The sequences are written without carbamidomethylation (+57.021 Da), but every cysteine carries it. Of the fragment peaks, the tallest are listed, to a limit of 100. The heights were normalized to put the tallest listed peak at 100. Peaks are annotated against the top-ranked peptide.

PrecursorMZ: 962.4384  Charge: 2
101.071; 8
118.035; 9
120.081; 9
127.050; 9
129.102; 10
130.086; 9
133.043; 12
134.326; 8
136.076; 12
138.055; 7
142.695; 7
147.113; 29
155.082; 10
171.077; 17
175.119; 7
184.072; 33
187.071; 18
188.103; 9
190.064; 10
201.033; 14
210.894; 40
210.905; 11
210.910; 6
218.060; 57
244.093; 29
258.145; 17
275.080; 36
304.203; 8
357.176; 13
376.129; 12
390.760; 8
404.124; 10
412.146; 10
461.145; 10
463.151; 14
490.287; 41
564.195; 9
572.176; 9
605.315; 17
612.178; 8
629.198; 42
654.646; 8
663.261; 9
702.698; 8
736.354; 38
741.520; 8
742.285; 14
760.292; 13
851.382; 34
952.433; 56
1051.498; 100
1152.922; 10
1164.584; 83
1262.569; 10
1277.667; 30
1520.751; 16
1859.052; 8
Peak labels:
147.113	y1
490.287	y4
605.315	y5
736.354	y6
851.382	y7
952.433	y8
1051.498	y9
1164.584	y10
1277.667	y11
1520.751	y14
218.060	b2
275.080	b3
404.124	b4
461.145	b5
760.292	b8
129.102	y1-H2O
130.086	y1-NH3
258.145	y2-H2O
629.198	b7-H2O
742.285	b8-H2O
190.064	a2
376.129	a4
187.071	internal-GE
244.093	internal-GEG
357.176	internal-GGEI
463.151	internal-TDMD
133.043	C(cam) immonium
Peptide: GCGEGGEIIVTDMDTIEK, probability 0.99
Formula: C78H130N20O32S2 | Calculated mass: 1922.8601 Da | Error: +1.1 ppm | Cleavages seen: 13 of 17 | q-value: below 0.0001 | Species: Homo sapiens | Neutral mass: 1922.862 Da | Order taken from the database: G1-C2, G6-E7, T15-E17

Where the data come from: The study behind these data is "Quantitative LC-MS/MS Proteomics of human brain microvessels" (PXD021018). The sample was prepared from Homo sapiens. The sample: material: brain microvessels; extract: tryptic peptides (FASP). The enzyme used for digestion was trypsin. The spectra come from Q Exactive HF, and fragmentation was by HCD.